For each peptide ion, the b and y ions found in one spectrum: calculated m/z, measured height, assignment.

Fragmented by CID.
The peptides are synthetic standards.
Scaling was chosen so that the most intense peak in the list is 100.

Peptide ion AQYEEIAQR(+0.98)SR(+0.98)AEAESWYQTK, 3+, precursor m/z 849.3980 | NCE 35
248.160 7 y2
363.166 6 b3
376.219 25 y3
471.222 2 y7(2+)
492.209 7 b4
506.740 2 y8(2+)
539.282 82 y4
545.762 4 b9(2+)
589.278 8 b10(2+)
606.780 15 y10(2+)
621.251 23 b5
667.820 27 b11(2+)
685.323 18 y11(2+)
703.339 23 b12(2+)
725.362 58 y5
728.839 37 y12(2+)
734.336 73 b6
767.860 53 b13(2+)
803.379 49 b14(2+)
805.373 47 b7
807.381 34 y13(2+)
812.394 100 y6
867.900 23 b15(2+)
871.411 30 y14(2+)
906.929 75 y15(2+)
911.416 30 b16(2+)
933.431 40 b8
941.436 69 y7
963.471 17 y16(2+)
1004.456 25 b17(2+)
1012.473 69 y8
1027.993 9 y17(2+)
1085.987 28 b18(2+)
1090.516 33 b9
1092.514 13 y18(2+)
1141.516 49 y9
1150.017 42 b19(2+)
1174.046 38 y19(2+)
1177.548 20 b10
1200.541 25 b20(2+)
1212.553 85 y10
1334.634 13 b11
1369.638 3 y11
1405.671 6 b12
1456.670 2 y12
1534.713 3 b13
1605.750 1 b14

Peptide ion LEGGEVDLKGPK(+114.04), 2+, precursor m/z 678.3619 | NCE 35
243.134 11 b2
261.156 13 y1
300.155 7 b3
357.177 6 b4
358.208 29 y2
415.230 82 y3
435.756 5 y7(2+)
486.219 14 b5
500.277 7 y8(2+)
528.788 5 y9(2+)
543.325 50 y4
548.288 4 b11(2+)
557.299 100 y10(2+)
585.288 19 b6
621.820 57 y11(2+)
656.409 58 y5
700.315 26 b7
771.436 98 y6
813.399 27 b8
870.504 71 y7
941.494 30 b9
998.515 19 b10
999.547 18 y8
1056.568 9 y9
1095.568 10 b11
1113.590 43 y10

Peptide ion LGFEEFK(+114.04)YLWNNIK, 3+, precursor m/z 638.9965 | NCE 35
260.197 2 y2
318.181 3 b3
337.685 3 y5(2+)
374.240 4 y3
394.227 6 y6(2+)
447.224 6 b4
475.758 7 y7(2+)
483.240 4 b7(2+)
488.283 21 y4
564.772 5 b8(2+)
576.266 24 b5
596.827 32 y8(2+)
621.314 28 b9(2+)
670.362 13 y9(2+)
674.362 100 y5
714.353 4 b10(2+)
723.335 22 b6
734.883 8 y10(2+)
771.375 4 b11(2+)
787.446 25 y6
799.404 18 y11(2+)
828.396 3 b12(2+)
872.938 46 y12(2+)
884.938 7 b13(2+)
901.449 55 y13(2+)
950.509 15 y7
965.473 7 b7
1128.536 8 b8
1241.620 3 b9

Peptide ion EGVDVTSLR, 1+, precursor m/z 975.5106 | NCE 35
375.235 1 y3
476.283 3 y4
575.351 100 y5
690.378 3 y6
789.446 2 y7
846.468 37 y8

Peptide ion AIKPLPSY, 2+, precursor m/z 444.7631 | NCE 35
182.081 54 y1
185.128 24 b2
269.113 7 y2
310.710 7 b6(2+)
313.223 12 b3
354.226 12 b7(2+)
366.166 48 y3
409.245 2 y7(2+)
523.360 46 b5
576.303 68 y5
620.413 6 b6
704.398 100 y6
707.445 64 b7

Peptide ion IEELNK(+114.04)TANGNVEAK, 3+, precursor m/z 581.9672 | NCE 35
218.150 6 y2
223.634 1 y4(2+)
243.134 33 b2
347.193 4 y3
366.188 6 y7(2+)
372.177 12 b3
401.706 2 y8(2+)
421.224 5 b6(2+)
446.261 5 y4
452.230 9 y9(2+)
471.748 8 b7(2+)
485.261 14 b4
507.267 15 b8(2+)
560.304 13 y5
564.288 43 b9(2+)
573.299 73 y10(2+)
592.799 1 b10(2+)
599.304 12 b5
617.325 17 y6
630.321 26 y11(2+)
649.820 2 b11(2+)
686.863 21 y12(2+)
699.355 5 b12(2+)
731.368 48 y7
751.384 100 y13(2+)
763.876 7 b13(2+)
799.394 7 b14(2+)
802.405 17 y8
815.905 21 y14(2+)
841.441 8 b6
903.453 8 y9
942.489 3 b7
1013.526 3 b8

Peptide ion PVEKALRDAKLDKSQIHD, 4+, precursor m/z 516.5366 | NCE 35
197.128 7 b2
271.104 10 y2
326.171 3 b3
364.190 12 y6(2+)
384.188 3 y3
385.544 3 y10(3+)
397.748 3 b7(2+)
407.915 3 b11(3+)
421.704 1 y7(2+)
446.258 28 b12(3+)
454.266 3 b4
455.261 7 b8(2+)
478.246 6 y8(2+)
488.956 48 b13(3+)
490.780 3 b9(2+)
537.293 6 y14(3+)
554.827 13 b10(2+)
560.653 4 b15(3+)
577.812 12 y10(2+)
579.992 22 y15(3+)
598.348 32 b16(3+)
599.278 26 y5
611.369 22 b11(2+)
623.006 100 y16(3+)
635.325 12 y11(2+)
638.387 3 b6
644.034 22 b17(3+)
656.029 74 y17(3+)
668.883 9 b12(2+)
713.376 6 y12(2+)
727.373 12 y6
732.930 3 b13(2+)
769.918 1 y13(2+)
805.436 4 y14(2+)
842.400 3 y7
909.515 3 b8
955.484 1 y8